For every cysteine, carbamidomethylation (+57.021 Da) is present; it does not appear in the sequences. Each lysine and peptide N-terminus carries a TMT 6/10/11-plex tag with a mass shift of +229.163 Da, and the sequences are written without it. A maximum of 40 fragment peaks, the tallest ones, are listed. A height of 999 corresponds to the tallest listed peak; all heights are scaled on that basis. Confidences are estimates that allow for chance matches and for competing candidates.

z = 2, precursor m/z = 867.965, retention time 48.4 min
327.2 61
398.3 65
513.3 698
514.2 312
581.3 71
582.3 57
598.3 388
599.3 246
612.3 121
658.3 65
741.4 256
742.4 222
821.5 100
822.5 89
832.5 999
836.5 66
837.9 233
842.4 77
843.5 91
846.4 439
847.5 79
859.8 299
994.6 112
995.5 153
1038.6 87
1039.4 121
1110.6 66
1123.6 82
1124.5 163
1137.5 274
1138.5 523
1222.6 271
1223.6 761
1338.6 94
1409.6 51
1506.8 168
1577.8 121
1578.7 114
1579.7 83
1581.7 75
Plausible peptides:
* PADVEEPAVPQTPR (confident)
Elemental formula: C73[13C]4H124N19[15N]O25
Calculated monoisotopic mass: 1733.9151 Da
Bonds covered: 7 of 13
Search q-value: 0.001
Taxon: Homo sapiens
Measured neutral mass: 1733.915 Da
Annotation:
mz,ion
327.2,b(1)
398.3,b(2)
513.3,b(3)
514.2,b(3)+i
581.3,y(5)-NH3
598.3,y(5)
612.3,b(4)
741.4,b(5)
842.4,a(6)
859.8,prec-NH3²⁺
994.6,y(9)
1038.6,b(8)
1123.6,y(10)
1137.5,b(9)
1222.6,y(11)

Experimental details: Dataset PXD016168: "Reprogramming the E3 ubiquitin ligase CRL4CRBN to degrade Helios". The sample was prepared from Homo sapiens. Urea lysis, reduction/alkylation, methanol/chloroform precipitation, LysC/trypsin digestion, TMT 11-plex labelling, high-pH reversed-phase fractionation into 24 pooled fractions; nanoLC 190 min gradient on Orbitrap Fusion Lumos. Sample conditions: run type: fraction series; strain: Jurkat; material: cells; health: T-cell acute lymphoblastic leukemia cell line; time: 4 hours; tmt channels: vehicle (DMSO) x3, ALV1 1 µM, ALV2 1 µM; fraction: 4. Digested with trypsin. Mass spectrometer: Orbitrap Fusion Lumos. Fragmentation method: CID. MS2 resolution: low (0.5 m/z tolerance).